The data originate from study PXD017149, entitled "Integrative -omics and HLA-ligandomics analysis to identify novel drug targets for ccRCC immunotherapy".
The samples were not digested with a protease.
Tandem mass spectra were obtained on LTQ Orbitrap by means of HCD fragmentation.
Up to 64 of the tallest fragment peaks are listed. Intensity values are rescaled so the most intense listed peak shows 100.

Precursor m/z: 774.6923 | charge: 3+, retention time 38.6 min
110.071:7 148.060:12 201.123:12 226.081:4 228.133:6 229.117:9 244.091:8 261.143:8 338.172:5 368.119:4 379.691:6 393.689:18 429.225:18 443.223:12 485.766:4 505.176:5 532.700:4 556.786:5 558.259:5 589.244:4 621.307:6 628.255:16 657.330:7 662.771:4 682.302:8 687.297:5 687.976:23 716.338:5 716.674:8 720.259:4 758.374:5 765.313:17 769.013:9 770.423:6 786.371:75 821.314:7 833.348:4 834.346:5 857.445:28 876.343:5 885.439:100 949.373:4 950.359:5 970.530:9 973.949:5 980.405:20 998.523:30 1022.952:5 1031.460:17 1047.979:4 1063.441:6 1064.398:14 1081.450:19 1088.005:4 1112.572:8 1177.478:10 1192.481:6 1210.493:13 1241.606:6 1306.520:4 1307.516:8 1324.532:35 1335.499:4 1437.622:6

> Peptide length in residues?
The peptide is 20 residues long.

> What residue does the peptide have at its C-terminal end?
E (glutamate).

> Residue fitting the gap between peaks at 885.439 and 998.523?
The peaks are 113.084 apart, matching leucine or isoleucine (L/I) with residue mass 113.084.

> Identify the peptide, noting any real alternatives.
{"VETRDGQVINETSQHHDDLE": 0.99}

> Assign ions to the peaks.
110.071 is Imm-H; 148.060 is y1; 201.123 is a2; 226.081 is internal NE-H2O; 228.133 is internal QV; 229.117 is b2; 244.091 is internal NE; 261.143 is y2; 368.119 is internal HDD; 393.689 is b7 2+; 443.223 is b8 2+; 505.176 is internal HHDD; 556.786 is b10 2+; 621.307 is b11 2+; 628.255 is y5; 662.771 is y11 2+; 758.374 is a7; 765.313 is y6; 769.013 is precursor-NH3 3+; 786.371 is b7; 857.445 is a8; 876.343 is y7-NH3; 885.439 is b8; 970.530 is a9; 973.949 is b17 2+; 980.405 is y8; 998.523 is b9; 1022.952 is b18-NH3 2+; 1031.460 is b18 2+; 1063.441 is y9-H2O; 1081.450 is y9; 1088.005 is b19 2+; 1112.572 is b10; 1192.481 is y10-H2O; 1210.493 is y10; 1241.606 is b11; 1306.520 is y11-H2O; 1307.516 is y11-NH3; 1324.532 is y11; 1437.622 is y12

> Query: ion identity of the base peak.
m/z 885.439 is b8: the first 8 residues (VETRDGQV), charge 1+.

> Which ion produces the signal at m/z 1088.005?
mz=1088.005; ion=b19 2+; description=the first 19 residues (VETRDGQVINETSQHHDDL), charge 2+